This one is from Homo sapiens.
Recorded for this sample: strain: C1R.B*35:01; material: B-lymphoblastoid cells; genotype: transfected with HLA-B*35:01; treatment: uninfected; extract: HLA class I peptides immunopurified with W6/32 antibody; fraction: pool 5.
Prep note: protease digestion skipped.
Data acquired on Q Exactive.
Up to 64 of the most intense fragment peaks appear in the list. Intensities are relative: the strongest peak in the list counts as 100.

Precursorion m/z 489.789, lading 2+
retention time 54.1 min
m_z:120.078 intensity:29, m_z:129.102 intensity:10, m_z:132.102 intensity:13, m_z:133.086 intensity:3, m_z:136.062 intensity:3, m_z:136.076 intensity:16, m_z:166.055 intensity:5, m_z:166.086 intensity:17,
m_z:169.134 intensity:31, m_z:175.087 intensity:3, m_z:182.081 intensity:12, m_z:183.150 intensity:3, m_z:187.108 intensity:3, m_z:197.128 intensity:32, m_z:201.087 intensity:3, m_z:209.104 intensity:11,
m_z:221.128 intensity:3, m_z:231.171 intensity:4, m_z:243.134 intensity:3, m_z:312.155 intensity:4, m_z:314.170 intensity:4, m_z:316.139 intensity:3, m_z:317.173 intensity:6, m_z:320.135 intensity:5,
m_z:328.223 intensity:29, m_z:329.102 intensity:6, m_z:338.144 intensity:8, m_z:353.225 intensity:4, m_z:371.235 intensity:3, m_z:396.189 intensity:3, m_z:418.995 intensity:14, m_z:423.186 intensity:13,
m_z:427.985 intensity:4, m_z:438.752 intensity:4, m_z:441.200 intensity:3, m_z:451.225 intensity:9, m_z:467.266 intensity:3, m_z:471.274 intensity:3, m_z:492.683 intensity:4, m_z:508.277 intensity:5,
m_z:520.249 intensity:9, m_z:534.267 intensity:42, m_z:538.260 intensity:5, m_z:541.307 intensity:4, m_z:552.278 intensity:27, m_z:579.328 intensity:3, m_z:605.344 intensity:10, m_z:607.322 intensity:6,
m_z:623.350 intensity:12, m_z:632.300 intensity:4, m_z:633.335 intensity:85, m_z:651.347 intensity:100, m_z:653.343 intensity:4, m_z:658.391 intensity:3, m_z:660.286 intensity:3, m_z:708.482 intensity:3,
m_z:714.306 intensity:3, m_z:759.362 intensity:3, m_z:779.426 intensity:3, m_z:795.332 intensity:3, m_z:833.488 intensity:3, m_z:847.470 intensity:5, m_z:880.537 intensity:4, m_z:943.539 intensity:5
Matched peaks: y1 at 132.102, internal-VP-CO at 169.134, internal-VP at 197.128, internal-AE at 201.087, b2 at 209.104, y2 at 231.171, internal-EL at 243.134, internal-AEL at 314.170, b6-H2O 2+ at 317.173, b3-H2O at 320.135, y3 at 328.223, b3 at 338.144, b4 at 451.225, b5-H2O at 534.267, b5 at 552.278, a6 at 623.350, b6-H2O at 633.335, b6 at 651.347, b8 at 847.470
Ranked matches: {"HAELTVPVL": 0.99}
Backbone bonds with an ion: 7 of 8; Source protein: Protein ABHD8 (ABHD8, Q96I13); Position in protein: 355-363; Observed mass: 977.563 Da